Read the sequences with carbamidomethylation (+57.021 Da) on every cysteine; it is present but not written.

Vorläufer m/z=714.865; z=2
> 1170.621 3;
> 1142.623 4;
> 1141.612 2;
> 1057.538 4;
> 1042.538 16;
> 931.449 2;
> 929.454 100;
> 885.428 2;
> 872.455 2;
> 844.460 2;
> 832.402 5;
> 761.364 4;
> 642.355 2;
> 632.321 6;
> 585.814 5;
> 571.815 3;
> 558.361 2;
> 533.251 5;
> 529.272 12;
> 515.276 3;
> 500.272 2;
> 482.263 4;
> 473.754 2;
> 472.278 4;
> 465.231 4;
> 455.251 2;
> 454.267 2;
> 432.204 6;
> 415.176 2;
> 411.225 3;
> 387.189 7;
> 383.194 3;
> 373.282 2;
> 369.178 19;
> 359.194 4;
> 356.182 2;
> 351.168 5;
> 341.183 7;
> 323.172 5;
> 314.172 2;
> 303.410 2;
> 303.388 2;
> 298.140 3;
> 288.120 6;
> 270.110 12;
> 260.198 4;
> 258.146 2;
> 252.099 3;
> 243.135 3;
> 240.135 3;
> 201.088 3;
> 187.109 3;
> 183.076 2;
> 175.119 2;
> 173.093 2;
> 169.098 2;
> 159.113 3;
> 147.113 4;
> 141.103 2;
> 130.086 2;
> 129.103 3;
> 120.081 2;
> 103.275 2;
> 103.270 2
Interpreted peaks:
175.119	y(1)
432.204	y(3)
533.251	y(4)
632.321	y(5)
761.364	y(6)
832.402	y(7)
929.454	y(8)
465.231	y(8)++
1042.538	y(9)
1141.612	y(10)
201.088	b(2)
288.120	b(3)
387.189	b(4)
500.272	b(5)
415.176	y(3)-NH3
183.076	b(2)-H2O
270.110	b(3)-H2O
369.178	b(4)-H2O
482.263	b(5)-H2O
173.093	a(2)
359.194	a(4)
472.278	a(5)
141.103	internal-PA-CO
159.113	internal-SV-CO
169.098	internal-PA
187.109	internal-SV
240.135	internal-ASV-H2O
258.146	internal-ASV
298.140	internal-PAE
411.225	internal-LPAE
Top candidate: EASVLPAEVTPCR
Confidence in the match: confident, 99%
Other candidates: -
Modified residues: only the fixed ones
Calculated monoisotopic mass: 1427.7079 Da
Explained intensity: 69%
Cleavages seen: 10 of 12
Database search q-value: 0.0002
From protein: Mitochondrial-processing peptidase subunit beta (UQCR-C1, Q9VFF0)
Organism: Drosophila melanogaster
Specificity: one end was not made by the enzyme
Order not fixed by the main ion series: E1-A2, P11-C12

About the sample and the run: The sample originates from Drosophila melanogaster. Protease used: trypsin. Fragment ions were generated by HCD.